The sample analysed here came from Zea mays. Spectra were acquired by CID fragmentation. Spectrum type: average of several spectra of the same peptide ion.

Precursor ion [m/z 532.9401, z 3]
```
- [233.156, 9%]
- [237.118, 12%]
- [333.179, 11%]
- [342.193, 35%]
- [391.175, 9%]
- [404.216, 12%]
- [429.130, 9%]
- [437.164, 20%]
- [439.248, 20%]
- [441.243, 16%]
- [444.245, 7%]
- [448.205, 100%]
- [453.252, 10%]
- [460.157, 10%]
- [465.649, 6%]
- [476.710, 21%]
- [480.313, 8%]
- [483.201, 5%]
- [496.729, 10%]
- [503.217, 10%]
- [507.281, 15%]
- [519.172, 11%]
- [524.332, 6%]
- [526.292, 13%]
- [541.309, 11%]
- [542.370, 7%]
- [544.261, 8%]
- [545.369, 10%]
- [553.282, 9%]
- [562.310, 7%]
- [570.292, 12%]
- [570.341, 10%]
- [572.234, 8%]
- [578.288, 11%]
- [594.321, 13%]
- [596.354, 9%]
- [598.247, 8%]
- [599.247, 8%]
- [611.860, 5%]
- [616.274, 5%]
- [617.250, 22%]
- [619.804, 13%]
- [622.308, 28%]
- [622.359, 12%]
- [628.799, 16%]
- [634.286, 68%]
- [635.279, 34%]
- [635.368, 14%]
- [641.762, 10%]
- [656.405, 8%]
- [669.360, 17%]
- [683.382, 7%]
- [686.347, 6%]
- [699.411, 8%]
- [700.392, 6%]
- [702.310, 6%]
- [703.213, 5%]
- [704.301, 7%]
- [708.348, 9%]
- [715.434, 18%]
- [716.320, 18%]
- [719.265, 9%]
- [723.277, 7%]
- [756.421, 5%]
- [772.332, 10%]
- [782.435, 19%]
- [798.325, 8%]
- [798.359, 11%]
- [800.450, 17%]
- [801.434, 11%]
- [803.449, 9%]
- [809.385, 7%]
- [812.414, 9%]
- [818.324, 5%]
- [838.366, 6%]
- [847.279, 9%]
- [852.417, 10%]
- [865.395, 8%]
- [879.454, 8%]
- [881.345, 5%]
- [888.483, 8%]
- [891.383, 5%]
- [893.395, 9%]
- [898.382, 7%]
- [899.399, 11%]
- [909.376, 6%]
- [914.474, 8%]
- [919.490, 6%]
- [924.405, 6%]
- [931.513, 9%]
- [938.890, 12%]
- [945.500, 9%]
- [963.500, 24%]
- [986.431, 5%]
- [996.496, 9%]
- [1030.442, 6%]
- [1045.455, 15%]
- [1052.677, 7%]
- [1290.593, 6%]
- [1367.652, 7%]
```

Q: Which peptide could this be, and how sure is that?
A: VLEPLFTYWN[+0.9840]GTR (secure, 99%)

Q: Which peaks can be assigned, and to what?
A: 333.18: y3; 448.21: y4; 634.29: y5; 898.38: y7; 1045.46: y8; 342.19: b3; 439.25: b4; 699.41: b6; 800.45: b7; 963.50: b8; 616.27: y5-18; 617.25: y5-17; 881.35: y7-17; 619.80: y10-17^2; 1367.65: y11-17; 782.44: b7-18; 945.50: b8-18; 598.25: int(FTYW); 622.31: int(PLFTY); 635.28: y5 13C

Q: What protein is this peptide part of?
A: Sulfite reductase [ferredoxin], chloroplastic (SIR, O23813), residues 591 to 603.

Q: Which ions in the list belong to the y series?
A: y3, y4, y5, y7 and y8.